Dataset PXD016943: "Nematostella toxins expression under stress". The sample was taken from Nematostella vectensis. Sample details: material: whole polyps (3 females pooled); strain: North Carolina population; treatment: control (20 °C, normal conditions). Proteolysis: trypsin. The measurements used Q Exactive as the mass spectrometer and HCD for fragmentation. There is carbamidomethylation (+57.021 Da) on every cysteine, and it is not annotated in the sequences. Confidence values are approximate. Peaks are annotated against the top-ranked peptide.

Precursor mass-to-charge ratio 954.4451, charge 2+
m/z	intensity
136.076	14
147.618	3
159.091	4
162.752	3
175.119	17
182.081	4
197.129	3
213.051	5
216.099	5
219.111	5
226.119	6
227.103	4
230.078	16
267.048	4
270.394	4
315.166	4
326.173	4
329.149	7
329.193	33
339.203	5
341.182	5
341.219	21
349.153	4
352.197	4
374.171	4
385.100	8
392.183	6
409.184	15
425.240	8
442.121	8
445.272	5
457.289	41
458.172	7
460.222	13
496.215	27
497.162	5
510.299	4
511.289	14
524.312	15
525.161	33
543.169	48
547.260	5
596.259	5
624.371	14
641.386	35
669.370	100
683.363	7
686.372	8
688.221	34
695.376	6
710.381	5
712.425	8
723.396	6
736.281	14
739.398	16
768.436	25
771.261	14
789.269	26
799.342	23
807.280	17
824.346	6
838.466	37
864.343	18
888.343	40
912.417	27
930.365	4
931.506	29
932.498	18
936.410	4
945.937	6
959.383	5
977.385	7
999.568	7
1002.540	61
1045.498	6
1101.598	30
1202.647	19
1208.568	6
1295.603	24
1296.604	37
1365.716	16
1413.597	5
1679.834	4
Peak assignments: 136.076 is Imm-Y, 175.119 is y1, 197.129 is int. VP, 213.051 is b2, 230.078 is int. GDG, 329.193 is y3, 341.182 is int. PDK, 385.100 is b4, 442.121 is b5, 457.289 is y4, 525.161 is b6-H2O, 543.169 is b6, 669.370 is y6, 683.363 is y12++, 688.221 is b7-H2O, 768.436 is y7, 789.269 is b8-H2O, 807.280 is b8, 888.343 is b9-H2O, 931.506 is y8, 945.937 is p-NH3++, 959.383 is b10-H2O, 977.385 is b10, 1002.540 is y9, 1101.598 is y10, 1202.647 is y11, 1365.716 is y12
Likeliest peptide: DN[Ammonia-loss]GDGTYTVAYVPDKPGR
Certainty: 0.50
Measured neutral mass: 1906.876 Da